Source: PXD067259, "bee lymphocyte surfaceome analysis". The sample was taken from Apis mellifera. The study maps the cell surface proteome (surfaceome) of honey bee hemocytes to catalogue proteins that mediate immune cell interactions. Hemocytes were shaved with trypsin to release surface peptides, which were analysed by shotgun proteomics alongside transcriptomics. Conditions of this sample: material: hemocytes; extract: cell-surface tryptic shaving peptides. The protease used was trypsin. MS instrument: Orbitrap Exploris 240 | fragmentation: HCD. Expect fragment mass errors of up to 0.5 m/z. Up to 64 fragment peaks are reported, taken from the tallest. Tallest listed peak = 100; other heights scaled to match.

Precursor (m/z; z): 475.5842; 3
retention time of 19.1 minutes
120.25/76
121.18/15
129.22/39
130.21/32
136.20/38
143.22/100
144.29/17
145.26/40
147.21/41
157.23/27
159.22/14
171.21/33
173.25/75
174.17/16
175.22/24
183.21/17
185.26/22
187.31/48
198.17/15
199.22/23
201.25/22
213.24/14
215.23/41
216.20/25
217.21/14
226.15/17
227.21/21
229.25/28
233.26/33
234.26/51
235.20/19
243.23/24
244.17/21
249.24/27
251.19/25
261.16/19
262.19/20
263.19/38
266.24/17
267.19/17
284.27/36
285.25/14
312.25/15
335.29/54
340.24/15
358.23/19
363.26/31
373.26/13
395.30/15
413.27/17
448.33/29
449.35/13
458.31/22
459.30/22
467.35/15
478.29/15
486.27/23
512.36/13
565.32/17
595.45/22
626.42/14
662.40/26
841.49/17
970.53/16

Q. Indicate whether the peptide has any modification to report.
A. No modification to report.

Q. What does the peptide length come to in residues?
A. The peptide is 13 residues long.

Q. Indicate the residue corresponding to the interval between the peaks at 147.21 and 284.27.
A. The spacing comes out at 137.06. That corresponds to histidine (H), residue mass 137.06.

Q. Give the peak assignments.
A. y1 +K at 147.21 | y2 +H at 284.27 | y3 +E at 413.27 | y4 +V at 512.36 | y5 +N at 626.42 | y6++ +V at 363.26 | b2 +AV at 171.21 | y1-H2O at 129.22 | y2-H2O at 266.24 | y3-H2O at 395.30 | a2 at 143.22

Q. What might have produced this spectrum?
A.
* AVTALEDVNVEHK: 0.99

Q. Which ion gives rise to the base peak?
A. m/z 143.22 is due to a2, that is, the first 2 residues (AV), charge 1+, minus CO.

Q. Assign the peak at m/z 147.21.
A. Assignment for m/z 147.21: y1, i.e. the last residue (K), charge 1+.

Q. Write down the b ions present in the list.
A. b2.